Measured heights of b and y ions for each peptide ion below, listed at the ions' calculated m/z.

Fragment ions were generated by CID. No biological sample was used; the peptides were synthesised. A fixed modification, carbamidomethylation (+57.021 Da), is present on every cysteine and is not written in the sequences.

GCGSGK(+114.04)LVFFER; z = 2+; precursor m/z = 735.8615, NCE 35
304.162, 0.08 "y2+"
362.113, 0.02 "b4+"
387.682, 0.01 "b7++"
451.230, 0.35 "y3+"
526.798, 0.01 "y7++"
555.309, 0.04 "y8++"
598.298, 1.00 "y4+"
598.825, 0.39 "y9++"
627.336, 0.17 "y10++"
661.272, 0.22 "b6+"
697.367, 0.39 "y5+"
707.351, 0.07 "y11++"
774.356, 0.16 "b7+"
810.451, 0.39 "y6+"
873.425, 0.43 "b8+"
1020.493, 0.17 "b9+"
1052.589, 0.06 "y7+"
1109.610, 0.13 "y8+"
1167.562, 0.06 "b10+"
1196.642, 0.04 "y9+"
1253.664, 0.10 "y10+"
1296.604, 0.05 "b11+"

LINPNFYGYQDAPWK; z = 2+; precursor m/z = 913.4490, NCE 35
333.192, 0.02 "y2+"
341.218, 0.07 "b3+"
430.245, 0.13 "y3+"
501.282, 0.10 "y4+"
552.314, 0.02 "b5+"
616.309, 0.06 "y5+"
637.796, 0.03 "y10++"
694.817, 0.02 "y11++"
699.382, 0.04 "b6+"
743.344, 0.40 "y12++"
744.367, 0.09 "y6+"
800.365, 1.00 "y13++"
856.907, 0.04 "y14++"
862.446, 0.12 "b7+"
907.431, 0.01 "y7+"
964.452, 0.19 "y8+"
1082.531, 0.06 "b9+"
1127.516, 0.20 "y9+"
1210.589, 0.03 "b10+"
1274.584, 0.05 "y10+"
1325.616, 0.06 "b11+"
1388.627, 0.02 "y11+"
1396.653, 0.07 "b12+"
1485.680, 0.26 "y12+"
1599.723, 0.03 "y13+"

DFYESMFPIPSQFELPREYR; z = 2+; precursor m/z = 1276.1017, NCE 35
720.379, 0.04 "y5+"
773.281, 0.03 "b6+"
816.431, 0.09 "y13++"
833.463, 0.09 "y6+"
889.965, 0.05 "y14++"
920.349, 0.02 "b7+"
955.485, 0.03 "y15++"
999.001, 0.29 "y16++"
1063.522, 0.02 "y17++"
1130.486, 0.01 "b9+"
1145.054, 0.02 "y18++"
1218.588, 1.00 "y19++"
1237.632, 0.02 "y9+"
1421.717, 0.06 "y11+"
1589.698, 0.01 "b13+"
1631.854, 0.03 "y13+"
1718.741, 0.01 "b14+"

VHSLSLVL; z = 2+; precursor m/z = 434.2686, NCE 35
132.102, 0.16 "y1+"
231.170, 0.09 "y2+"
368.721, 0.79 "b7++"
524.283, 0.01 "b5+"
637.367, 0.25 "b6+"
736.435, 1.00 "b7+"

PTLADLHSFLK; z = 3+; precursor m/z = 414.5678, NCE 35
130.602, 0.01 "y2++"
147.113, 0.02 "y1+"
199.108, 0.05 "b2+"
204.136, 0.02 "y3++"
312.192, 0.01 "b3+"
316.182, 0.09 "y5++"
372.724, 1.00 "y6++"
374.703, 0.06 "b7++"
383.229, 0.03 "b4+"
407.265, 0.01 "y3+"
430.237, 0.02 "y7++"
465.756, 0.08 "y8++"
491.753, 0.03 "b9++"
494.297, 0.13 "y4+"
498.256, 0.35 "b5+"
522.298, 0.30 "y9++"
548.295, 0.03 "b10++"
572.822, 0.23 "y10++"
611.340, 0.01 "b6+"
631.356, 0.03 "y5+"
859.467, 0.02 "y7+"
930.504, 0.02 "y8+"

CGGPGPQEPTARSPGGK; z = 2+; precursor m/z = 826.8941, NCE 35
261.156, 0.03 "y3+"
275.081, 0.02 "b3+"
358.208, 0.22 "y4+"
387.217, 0.01 "y8++"
429.155, 0.07 "b5+"
445.241, 0.11 "y5+"
526.208, 0.02 "b6+"
601.342, 0.19 "y6+"
604.777, 0.01 "b12++"
612.820, 0.16 "y12++"
641.331, 0.08 "y13++"
648.294, 0.05 "b13++"
654.266, 0.09 "b7+"
672.379, 0.31 "y7+"
689.857, 0.90 "y14++"
696.820, 0.04 "b14++"
718.368, 0.58 "y15++"
725.331, 0.04 "b15++"
746.879, 0.13 "y16++"
753.841, 0.22 "b16++"
773.426, 0.14 "y8+"
783.309, 0.34 "b8+"
870.479, 1.00 "y9+"
880.362, 0.02 "b9+"
981.409, 0.08 "b10+"
999.522, 0.22 "y10+"
1052.447, 0.06 "b11+"
1127.580, 0.03 "y11+"
1208.548, 0.15 "b12+"
1224.633, 0.20 "y12+"
1281.655, 0.06 "y13+"
1295.580, 0.26 "b13+"
1378.707, 0.03 "y14+"
1449.654, 0.01 "b15+"
1506.675, 0.04 "b16+"